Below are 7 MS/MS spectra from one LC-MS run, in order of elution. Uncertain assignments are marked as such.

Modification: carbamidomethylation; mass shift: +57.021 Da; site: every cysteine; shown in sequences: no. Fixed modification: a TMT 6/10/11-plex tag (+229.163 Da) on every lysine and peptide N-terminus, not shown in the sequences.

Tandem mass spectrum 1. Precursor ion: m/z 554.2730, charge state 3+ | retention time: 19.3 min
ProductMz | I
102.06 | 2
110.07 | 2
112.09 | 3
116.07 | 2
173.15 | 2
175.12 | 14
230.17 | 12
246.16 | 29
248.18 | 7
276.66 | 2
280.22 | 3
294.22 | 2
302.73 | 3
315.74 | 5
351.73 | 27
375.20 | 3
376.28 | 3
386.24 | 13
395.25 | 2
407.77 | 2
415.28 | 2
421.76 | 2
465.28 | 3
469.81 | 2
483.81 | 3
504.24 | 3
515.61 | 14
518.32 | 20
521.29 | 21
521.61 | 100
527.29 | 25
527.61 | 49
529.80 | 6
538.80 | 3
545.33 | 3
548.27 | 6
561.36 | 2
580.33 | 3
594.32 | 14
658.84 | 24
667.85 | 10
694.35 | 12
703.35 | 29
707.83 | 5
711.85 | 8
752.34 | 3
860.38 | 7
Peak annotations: {"175.12": "y(1) +R", "246.16": "y(2) +A", "375.20": "y(3) +E", "504.24": "y(4) +E", "294.22": "b(1)²⁺ +K", "351.73": "b(2)²⁺ +D", "707.83": "b(8)²⁺", "860.38": "y(8)-H3PO4", "386.24": "b(3)-H3PO4²⁺", "421.76": "b(4)-H3PO4²⁺", "465.28": "b(5)-H3PO4²⁺", "529.80": "b(6)-H3PO4²⁺", "594.32": "b(7)-H3PO4²⁺", "658.84": "b(8)-H3PO4²⁺", "548.27": "p-NH3³⁺", "102.06": "E immonium", "112.09": "R-NH3 immonium", "230.17": "tag ion"}
Candidate sequences:
1. KDS(+79.97)ASEEEAR with an M+1 precursor: medium, 75%
2. KDSAS(+79.97)EEEAR with an M+1 precursor: very low, 20%
The fragments leave the site open.

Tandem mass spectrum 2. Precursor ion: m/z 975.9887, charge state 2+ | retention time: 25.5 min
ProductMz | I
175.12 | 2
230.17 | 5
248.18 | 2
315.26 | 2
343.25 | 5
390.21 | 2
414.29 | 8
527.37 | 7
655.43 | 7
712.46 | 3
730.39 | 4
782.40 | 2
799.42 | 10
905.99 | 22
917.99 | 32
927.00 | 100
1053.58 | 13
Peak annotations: {"175.12": "y(1) +R", "390.21": "y(3) +QS", "730.39": "y(6) +PSR", "343.25": "b(1) +L", "414.29": "b(2) +A", "527.37": "b(3) +I", "655.43": "b(4) +Q", "712.46": "b(5) +G", "1053.58": "b(8) +PED", "799.42": "y(7)-H3PO4", "315.26": "a(1)", "230.17": "tag ion"}
Candidate sequences:
1. LAIQGPEDS(+79.97)PSRQSR with an M+1 precursor: fairly high, 95%
Elemental formula: C75[13C]4H134N24[15N]O30P | Explained intensity: 30%

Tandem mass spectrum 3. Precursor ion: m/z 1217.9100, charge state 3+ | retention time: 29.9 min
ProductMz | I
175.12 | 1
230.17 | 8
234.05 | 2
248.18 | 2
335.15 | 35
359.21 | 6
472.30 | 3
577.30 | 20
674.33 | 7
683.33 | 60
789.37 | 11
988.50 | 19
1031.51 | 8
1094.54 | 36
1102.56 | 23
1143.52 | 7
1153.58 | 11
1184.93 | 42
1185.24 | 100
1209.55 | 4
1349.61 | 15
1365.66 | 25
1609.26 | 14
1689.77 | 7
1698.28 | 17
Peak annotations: {"175.12": "y(1) +R", "335.15": "y(2) +C", "1153.58": "y(8)", "577.30": "y(8)²⁺", "1365.66": "y(10) +PD", "683.33": "y(10)²⁺", "789.37": "y(12)²⁺ +PD", "359.21": "b(1) +E", "472.30": "b(2) +L", "1349.61": "b(9)", "1143.52": "b(15)²⁺", "674.33": "y(10)-H2O²⁺", "1102.56": "y(16)-H3PO4²⁺", "988.50": "b(13)-H3PO4²⁺", "1094.54": "b(15)-H3PO4²⁺", "1184.93": "p-H3PO4³⁺", "230.17": "tag ion"}
Candidate sequences:
1. ELSQCNCIDLSKS(+79.97)PDPDKSTGTDCR with an M+1 precursor: medium, 80%
2. ELSQCNCIDLS(+79.97)KSPDPDKSTGTDCR with an M+1 precursor: very low, 10%
The fragments leave the site open.

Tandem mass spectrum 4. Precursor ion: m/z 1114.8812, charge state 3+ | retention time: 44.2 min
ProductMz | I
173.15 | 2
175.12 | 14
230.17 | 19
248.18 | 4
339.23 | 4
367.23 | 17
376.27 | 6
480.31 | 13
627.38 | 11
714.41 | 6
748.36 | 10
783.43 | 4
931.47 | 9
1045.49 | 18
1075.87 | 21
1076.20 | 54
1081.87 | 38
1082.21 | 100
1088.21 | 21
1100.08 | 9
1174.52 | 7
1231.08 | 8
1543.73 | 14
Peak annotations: {"175.12": "y(1) +R", "748.36": "y(8)", "1045.49": "y(11) +PAE", "1174.52": "y(12) +E", "931.47": "y(16)²⁺", "367.23": "b(1) +H", "480.31": "b(2) +L", "627.38": "b(3) +F", "714.41": "b(4) +S", "783.43": "b(5)-H3PO4", "1100.08": "b(16)-H3PO4²⁺", "339.23": "a(1)", "1081.87": "p-H3PO4³⁺", "230.17": "tag ion", "1082.21": "p-H3PO4³⁺ 13C"}
Candidate sequences:
1. HLFSS(+79.97)TENLAAGSWKEPAEGGGLSSDR with an M+1 precursor: low, 55%
2. HLFSST(+79.97)ENLAAGSWKEPAEGGGLSSDR with an M+1 precursor: very low, 20%
3. HLFS(+79.97)STENLAAGSWKEPAEGGGLSSDR with an M+1 precursor: very low, 10%
4. HLFSSTENLAAGS(+79.97)WKEPAEGGGLSSDR with an M+1 precursor: very low, 5%
The fragments leave the site open.

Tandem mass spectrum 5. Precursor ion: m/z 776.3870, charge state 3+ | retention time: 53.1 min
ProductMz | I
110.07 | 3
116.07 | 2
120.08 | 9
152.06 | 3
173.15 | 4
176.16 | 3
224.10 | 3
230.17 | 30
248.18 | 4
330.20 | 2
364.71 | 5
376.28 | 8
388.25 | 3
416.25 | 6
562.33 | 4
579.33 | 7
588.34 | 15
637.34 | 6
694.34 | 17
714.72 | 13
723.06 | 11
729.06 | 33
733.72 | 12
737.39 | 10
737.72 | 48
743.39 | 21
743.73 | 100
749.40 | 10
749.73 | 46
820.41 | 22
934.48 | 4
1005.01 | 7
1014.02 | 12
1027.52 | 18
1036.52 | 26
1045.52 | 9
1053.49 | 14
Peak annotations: {"416.25": "b(1) +W", "694.34": "b(3) +YD", "1053.49": "b(6) +LMD", "820.41": "b(9)²⁺ +NKD", "588.34": "y(7)-H3PO4²⁺", "388.25": "a(1)", "743.39": "p-H3PO4³⁺", "230.17": "tag ion", "743.73": "p-H3PO4³⁺ 13C"}
Candidate sequences:
1. WYDLMDNKDKGS(+79.97)S with an M+1 precursor: low, 45%
2. WYDLMDNKDKGSS(+79.97) with an M+1 precursor: very low, 15%
The fragments leave the site open.

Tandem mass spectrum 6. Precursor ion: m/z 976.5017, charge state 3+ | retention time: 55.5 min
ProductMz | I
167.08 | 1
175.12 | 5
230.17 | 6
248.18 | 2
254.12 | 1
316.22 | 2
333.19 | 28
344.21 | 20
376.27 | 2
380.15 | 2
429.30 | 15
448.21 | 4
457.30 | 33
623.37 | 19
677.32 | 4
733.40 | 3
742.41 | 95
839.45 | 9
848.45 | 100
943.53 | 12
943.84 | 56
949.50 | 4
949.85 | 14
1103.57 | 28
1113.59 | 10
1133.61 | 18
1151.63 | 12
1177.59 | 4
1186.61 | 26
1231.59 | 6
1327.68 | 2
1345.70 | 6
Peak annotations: {"175.12": "y(1) +R", "333.19": "y(3) +GT", "448.21": "y(4) +D", "1113.59": "y(10)", "742.41": "y(13)²⁺ +TRI", "848.45": "y(15)²⁺ +PD", "1103.57": "y(20)²⁺", "344.21": "b(1) +N", "457.30": "b(2) +I", "1231.59": "b(9)", "733.40": "y(13)-H2O²⁺", "839.45": "y(15)-H2O²⁺", "1186.61": "y(22)-H3PO4²⁺", "623.37": "b(4)-H3PO4", "1133.61": "b(9)-H3PO4", "1345.70": "b(11)-H3PO4", "316.22": "a(1)", "429.30": "a(2)", "230.17": "tag ion"}
Candidate sequences:
1. NIPS(+79.97)PGQLDPDTRIPVINLEDGTR with an M+1 precursor: fairly high, 90%
Elemental formula: C120[13C]4H206N34[15N]O44P | Explained intensity: 79%

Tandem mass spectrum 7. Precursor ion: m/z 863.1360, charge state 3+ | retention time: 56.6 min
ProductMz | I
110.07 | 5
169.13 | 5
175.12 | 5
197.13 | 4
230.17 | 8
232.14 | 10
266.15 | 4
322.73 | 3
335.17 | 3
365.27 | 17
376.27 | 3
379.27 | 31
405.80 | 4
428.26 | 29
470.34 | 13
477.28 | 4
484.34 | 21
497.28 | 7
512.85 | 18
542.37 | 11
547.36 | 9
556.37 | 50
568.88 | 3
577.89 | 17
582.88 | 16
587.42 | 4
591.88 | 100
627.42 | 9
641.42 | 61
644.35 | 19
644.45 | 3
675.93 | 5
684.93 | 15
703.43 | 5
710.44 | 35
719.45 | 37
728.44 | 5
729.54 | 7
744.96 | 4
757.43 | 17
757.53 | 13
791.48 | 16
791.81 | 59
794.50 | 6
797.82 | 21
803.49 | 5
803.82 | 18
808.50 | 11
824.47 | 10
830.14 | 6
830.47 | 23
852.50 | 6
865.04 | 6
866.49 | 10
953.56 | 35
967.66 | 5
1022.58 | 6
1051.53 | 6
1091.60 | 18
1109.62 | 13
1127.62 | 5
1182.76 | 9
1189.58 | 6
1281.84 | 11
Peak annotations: {"175.12": "y(1) +R", "232.14": "y(2) +G", "428.26": "y(4) +PV", "1051.53": "y(9)", "587.42": "b(1) +K", "644.45": "b(2) +G", "322.73": "b(2)²⁺", "757.53": "b(3) +L", "379.27": "b(3)²⁺", "967.66": "b(5) +PL", "484.34": "b(5)²⁺", "512.85": "b(6)²⁺ +G", "556.37": "b(7)²⁺ +S", "1182.76": "b(8) +A", "591.88": "b(8)²⁺", "1281.84": "b(9) +V", "641.42": "b(9)²⁺", "684.93": "b(10)²⁺ +S", "866.49": "b(13)²⁺ +S(+79.97)PV", "497.28": "y(5)-H3PO4", "644.35": "y(6)-H3PO4", "953.56": "y(9)-H3PO4", "477.28": "y(9)-H3PO4²⁺", "627.42": "b(2)-NH3", "547.36": "b(7)-H2O²⁺", "582.88": "b(8)-H2O²⁺", "675.93": "b(10)-H2O²⁺", "719.45": "b(11)-H3PO4²⁺", "729.54": "a(3)", "830.14": "p-H3PO4³⁺", "169.13": "internal PV-CO", "197.13": "internal PV", "230.17": "tag ion", "830.47": "p-H3PO4³⁺ 13C"}
Candidate sequences:
1. KGLPLGSAVSS(+79.97)PVLFS(+79.97)PVGR with an M+1 precursor: fairly high, 95%
Elemental formula: C106[13C]8H192N26[15N]2O35P2 | Explained intensity: 63%

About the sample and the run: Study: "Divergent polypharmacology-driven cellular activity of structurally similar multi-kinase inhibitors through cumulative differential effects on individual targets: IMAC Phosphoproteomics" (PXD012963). Sample from Homo sapiens. Experimental condition: strain: NCI-H1155; material: cells; health: lung cancer cell line; dose: 1 µM; time: 3 h; extract: IMAC phosphopeptide enrichment; tmt channels: DMSO vehicle, foretinib, cabozantinib (duplicates each). Protein cleavage by trypsin. Data were collected on Q Exactive.